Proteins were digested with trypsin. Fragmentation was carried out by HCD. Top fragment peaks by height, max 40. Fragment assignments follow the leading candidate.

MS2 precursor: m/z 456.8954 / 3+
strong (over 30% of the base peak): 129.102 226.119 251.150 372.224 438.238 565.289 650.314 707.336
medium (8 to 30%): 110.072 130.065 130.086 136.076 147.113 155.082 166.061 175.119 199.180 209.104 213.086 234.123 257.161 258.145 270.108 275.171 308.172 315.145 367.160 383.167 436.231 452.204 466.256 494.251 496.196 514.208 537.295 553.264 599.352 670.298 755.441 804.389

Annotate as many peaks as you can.
147.113: y1 +K
275.171: y2 +Q
438.238: y3 +Y
553.264: y4 +D
650.314: y5 +P
707.336: y6 +G
804.389: y7 +P
251.150: b2 +LH
308.172: b3 +G
494.251: b4 +W
565.289: b5 +A
129.102: y1-H2O
130.086: y1-NH3
257.161: y2-H2O
258.145: y2-NH3
466.256: a4
537.295: a5
155.082: internal PG
213.086: internal PD
226.119: internal APG
270.108: internal GPD
315.145: internal GWA
367.160: internal PGPD
452.204: internal HGWA
110.072: H immonium
136.076: Y immonium

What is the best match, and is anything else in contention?
LHGWAPGPDYQK - very strong, 99%

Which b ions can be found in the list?
b2, b3, b4 and b5.